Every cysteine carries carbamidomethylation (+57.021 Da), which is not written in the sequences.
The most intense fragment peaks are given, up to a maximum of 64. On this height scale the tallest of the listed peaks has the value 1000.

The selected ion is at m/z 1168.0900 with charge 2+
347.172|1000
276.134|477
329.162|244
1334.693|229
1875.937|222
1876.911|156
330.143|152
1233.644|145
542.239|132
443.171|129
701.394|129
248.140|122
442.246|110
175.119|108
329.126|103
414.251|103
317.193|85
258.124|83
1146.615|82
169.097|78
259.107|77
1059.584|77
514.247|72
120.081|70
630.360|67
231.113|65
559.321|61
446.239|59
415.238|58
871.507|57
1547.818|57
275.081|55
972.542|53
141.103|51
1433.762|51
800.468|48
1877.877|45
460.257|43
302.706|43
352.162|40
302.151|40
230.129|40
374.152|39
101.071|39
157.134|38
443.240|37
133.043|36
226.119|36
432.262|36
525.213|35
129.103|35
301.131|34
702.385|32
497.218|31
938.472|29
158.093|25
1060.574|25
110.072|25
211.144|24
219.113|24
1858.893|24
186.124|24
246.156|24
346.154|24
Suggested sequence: QFAIPACNVTSSSTAVAALEAAR - 0.99
Mods: only the fixed ones; Share of listed intensity explained: 82%; Backbone bonds with an ion: 19 of 22; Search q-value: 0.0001; From protein: Fructose-bisphosphate aldolase (fba, P53444); Location: 30-52; Protein's organism: Neurospora crassa
Fragment assignments: b3+ (347.172); b2+ (276.134); b3-H2O+ (329.162); y14+ (1334.693); y19+ (1875.937); b3-NH3+ (330.143); y13+ (1233.644); internal-PACNV (542.239); internal-PACN (443.171); y7+ (701.394); a2+ (248.140); b4-H2O+ (442.246); y1+ (175.119); internal-PAC (329.126); y3+ (317.193); b2-H2O+ (258.124); y12+ (1146.615); internal-PA (169.097); b2-NH3+ (259.107); y11+ (1059.584); immonium F (120.081); y6+ (630.360); y5+ (559.321); y4+ (446.239); y9+ (871.507); y16+ (1547.818); internal-CN (275.081); y10+ (972.542); internal-PA-CO (141.103); y15+ (1433.762); y8+ (800.468); b4+ (460.257); internal-CNV (374.152); a1+ (101.071); immonium C(cam) (133.043); a4+ (432.262); y19++ (938.472); y1-NH3+ (158.093); internal-IP (211.144); internal-FA (219.113); y19-NH3+ (1858.893); y2+ (246.156)

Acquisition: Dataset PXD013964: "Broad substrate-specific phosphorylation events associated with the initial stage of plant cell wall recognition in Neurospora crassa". The sample was taken from Neurospora crassa. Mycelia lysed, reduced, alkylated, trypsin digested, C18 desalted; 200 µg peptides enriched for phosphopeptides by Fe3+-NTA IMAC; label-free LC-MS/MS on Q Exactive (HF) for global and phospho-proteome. The proteins underwent trypsin digestion.